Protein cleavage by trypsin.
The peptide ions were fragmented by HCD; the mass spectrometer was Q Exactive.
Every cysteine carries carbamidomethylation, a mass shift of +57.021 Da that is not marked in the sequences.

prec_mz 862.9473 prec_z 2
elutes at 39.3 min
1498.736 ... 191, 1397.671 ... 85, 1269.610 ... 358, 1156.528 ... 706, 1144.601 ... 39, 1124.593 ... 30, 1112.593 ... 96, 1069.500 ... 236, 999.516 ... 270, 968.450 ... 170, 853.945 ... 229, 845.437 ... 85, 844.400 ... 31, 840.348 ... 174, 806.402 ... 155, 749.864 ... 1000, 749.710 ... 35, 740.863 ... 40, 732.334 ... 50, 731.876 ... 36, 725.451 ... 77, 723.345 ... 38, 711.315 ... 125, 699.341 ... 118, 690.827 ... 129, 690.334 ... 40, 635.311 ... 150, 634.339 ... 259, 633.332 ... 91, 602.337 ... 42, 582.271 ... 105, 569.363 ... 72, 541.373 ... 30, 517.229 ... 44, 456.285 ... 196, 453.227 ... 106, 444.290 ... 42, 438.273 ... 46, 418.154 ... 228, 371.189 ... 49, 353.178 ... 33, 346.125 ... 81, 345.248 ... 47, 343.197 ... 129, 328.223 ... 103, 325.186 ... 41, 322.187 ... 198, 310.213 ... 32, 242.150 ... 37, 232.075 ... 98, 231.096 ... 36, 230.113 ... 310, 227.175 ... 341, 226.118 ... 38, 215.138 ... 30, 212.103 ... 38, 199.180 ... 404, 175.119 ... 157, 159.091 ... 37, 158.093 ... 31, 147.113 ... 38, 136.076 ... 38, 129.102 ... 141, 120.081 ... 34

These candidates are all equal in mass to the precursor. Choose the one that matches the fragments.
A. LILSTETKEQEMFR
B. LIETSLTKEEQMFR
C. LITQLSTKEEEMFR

The answer is C, LITQLSTKEEEMFR. Matched b and y ion counts: 8 for A, 8 for B and 19 for C.

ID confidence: near certain, 99%
Matched peaks: 120.081 F immonium | 158.093 y1-NH3 | 175.119 y1 | 199.180 a2 | 212.103 TQ-H2O internal | 215.138 IT internal | 227.175 b2 | 230.113 TQ internal | 242.150 QL internal | 310.213 b3-H2O | 322.187 y2 | 325.186 ITQ-H2O internal | 328.223 b3 | 343.197 ITQ internal | 438.273 b4-H2O | 453.227 y3 | 456.285 b4 | 541.373 a5 | 569.363 b5 | 582.271 y4 | 635.311 y10^2 | 690.334 y11-H2O^2 | 690.827 y11-NH3^2 | 699.341 y11^2 | 711.315 y5 | 740.863 y12-H2O^2 | 749.864 y12^2 | 806.402 y13^2 | 840.348 y6 | 853.945 p-H2O^2 | 968.450 y7 | 1069.500 y8 | 1156.528 y9 | 1269.610 y10 | 1397.671 y11